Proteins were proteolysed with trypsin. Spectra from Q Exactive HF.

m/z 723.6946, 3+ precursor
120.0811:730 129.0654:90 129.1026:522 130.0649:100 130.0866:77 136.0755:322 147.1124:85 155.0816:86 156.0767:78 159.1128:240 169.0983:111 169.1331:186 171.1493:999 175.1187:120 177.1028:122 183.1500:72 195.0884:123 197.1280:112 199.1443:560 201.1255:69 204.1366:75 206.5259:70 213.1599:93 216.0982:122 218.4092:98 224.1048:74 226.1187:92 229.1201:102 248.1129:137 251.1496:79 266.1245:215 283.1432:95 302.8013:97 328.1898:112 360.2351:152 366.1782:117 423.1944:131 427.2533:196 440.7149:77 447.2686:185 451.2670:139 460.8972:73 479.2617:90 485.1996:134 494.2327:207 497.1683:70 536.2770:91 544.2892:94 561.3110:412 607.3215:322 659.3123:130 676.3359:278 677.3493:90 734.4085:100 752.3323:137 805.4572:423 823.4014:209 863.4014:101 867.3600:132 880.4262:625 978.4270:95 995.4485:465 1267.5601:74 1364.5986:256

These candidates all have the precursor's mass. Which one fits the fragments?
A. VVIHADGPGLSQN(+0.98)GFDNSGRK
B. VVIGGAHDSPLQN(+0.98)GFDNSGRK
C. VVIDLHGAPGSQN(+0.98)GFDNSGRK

C.

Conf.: 99%
Peak annotations:
147.1124	y1 +K
360.2351	y3 +GR
447.2686	y4 +S
561.3110	y5 +N
676.3359	y6 +D
823.4014	y7 +F
880.4262	y8 +G
440.7149	y8(2+)
995.4485	y9 +N(+0.98)
1267.5601	y12 +GSQ
1364.5986	y13 +P
199.1443	b2 +VV
427.2533	b4 +ID
734.4085	b7 +LHG
805.4572	b8 +A
129.1026	y1-H2O
130.0866	y1-NH3
544.2892	y5-NH3
659.3123	y6-NH3
863.4014	y8-NH3
978.4270	y9-NH3
171.1493	a2
129.0654	GA internal
155.0816	PG internal
169.0983	AP internal
195.0884	HG internal
213.1599	VI internal
216.0982	SQ internal
226.1187	GAP internal
251.1496	LH internal
266.1245	HGA internal
366.1782	DLH internal
423.1944	DLHG internal
479.2617	IDLH internal
485.1996	PGSQN(+0.98) internal
120.0811	immonium F